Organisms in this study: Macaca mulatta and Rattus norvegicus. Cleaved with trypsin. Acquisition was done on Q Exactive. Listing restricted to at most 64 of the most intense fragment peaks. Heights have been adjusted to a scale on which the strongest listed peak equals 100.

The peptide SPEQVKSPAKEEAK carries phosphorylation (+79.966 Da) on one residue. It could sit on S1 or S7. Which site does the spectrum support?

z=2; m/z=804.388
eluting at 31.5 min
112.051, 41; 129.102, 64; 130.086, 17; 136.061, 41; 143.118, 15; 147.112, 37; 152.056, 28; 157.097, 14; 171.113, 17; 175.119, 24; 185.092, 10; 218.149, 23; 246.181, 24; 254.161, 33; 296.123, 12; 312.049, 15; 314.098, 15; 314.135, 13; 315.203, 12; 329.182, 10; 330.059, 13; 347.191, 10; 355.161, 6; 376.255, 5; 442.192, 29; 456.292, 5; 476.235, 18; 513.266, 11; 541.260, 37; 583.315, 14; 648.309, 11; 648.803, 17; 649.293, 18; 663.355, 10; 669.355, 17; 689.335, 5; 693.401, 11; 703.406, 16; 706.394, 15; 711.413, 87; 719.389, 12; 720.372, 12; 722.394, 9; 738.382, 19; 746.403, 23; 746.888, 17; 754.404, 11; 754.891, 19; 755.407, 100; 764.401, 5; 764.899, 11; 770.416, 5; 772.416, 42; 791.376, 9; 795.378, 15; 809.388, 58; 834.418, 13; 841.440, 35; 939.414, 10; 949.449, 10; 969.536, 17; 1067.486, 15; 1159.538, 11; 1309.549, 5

The modification resides on S7; written in full, SPEQVKS(ph)PAKEEAK. For b4 at 442.192, b5 at 541.260 and b6 at 669.355, S7 gives a match and placement on S1 gives none.

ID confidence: 99%
Peaks accounted for:
129.102,y1-H2O
130.086,y1-NH3
147.112,y1
157.097,a2
185.092,b2
218.149,y2
296.123,b3-H2O
314.135,b3
329.182,y3-H2O
347.191,y3
355.161,internal PEQ
442.192,b4
476.235,y4
513.266,a5
541.260,b5
663.355,y12-H3PO4^2
669.355,b6
738.382,b7-H3PO4
754.404,y7-H2O
772.416,y7
795.378,precursor-H2O^2
841.440,y8-H3PO4
939.414,y8
969.536,y9-H3PO4
Looks chimeric with: VAEDDEDDDVETKK/2 at m/z 804.35, with b2 171.113, y3 376.255, y6 719.389, y7 834.418, y8 949.449